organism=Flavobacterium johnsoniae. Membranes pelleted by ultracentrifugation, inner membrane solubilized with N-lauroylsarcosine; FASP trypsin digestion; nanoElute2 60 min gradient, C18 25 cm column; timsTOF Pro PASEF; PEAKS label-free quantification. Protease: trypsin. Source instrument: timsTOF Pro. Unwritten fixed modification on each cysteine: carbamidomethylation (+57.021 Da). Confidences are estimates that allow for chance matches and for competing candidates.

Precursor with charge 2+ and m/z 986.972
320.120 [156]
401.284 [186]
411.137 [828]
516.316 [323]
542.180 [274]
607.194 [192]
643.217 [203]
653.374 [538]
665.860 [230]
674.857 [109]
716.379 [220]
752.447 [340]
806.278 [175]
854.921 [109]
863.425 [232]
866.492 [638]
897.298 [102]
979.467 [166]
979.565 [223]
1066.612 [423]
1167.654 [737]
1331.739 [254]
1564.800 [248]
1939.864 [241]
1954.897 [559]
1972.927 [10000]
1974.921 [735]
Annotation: 401.284 -> y(3) | 516.316 -> y(4) | 653.374 -> y(5) | 752.447 -> y(6) | 866.492 -> y(7) | 979.565 -> y(8) | 1066.612 -> y(9) | 1167.654 -> y(10) | 665.860 -> y(11)²⁺ | 716.379 -> y(12)²⁺ | 863.425 -> y(14)²⁺ | 411.137 -> b(3) | 542.180 -> b(4) | 643.217 -> b(5) | 806.278 -> b(6) | 854.921 -> y(14)-NH3²⁺ | 1972.927 -> precursor
Rank 1: SCYMTYTSLNVHDILR
Confidence: 99%
Mods: only the fixed ones
Calculated monoisotopic mass: 1971.9183 Da
Explained intensity: 85%
Bond coverage: 12 of 15
Stretches of unproven order: S1-C2, I14-R16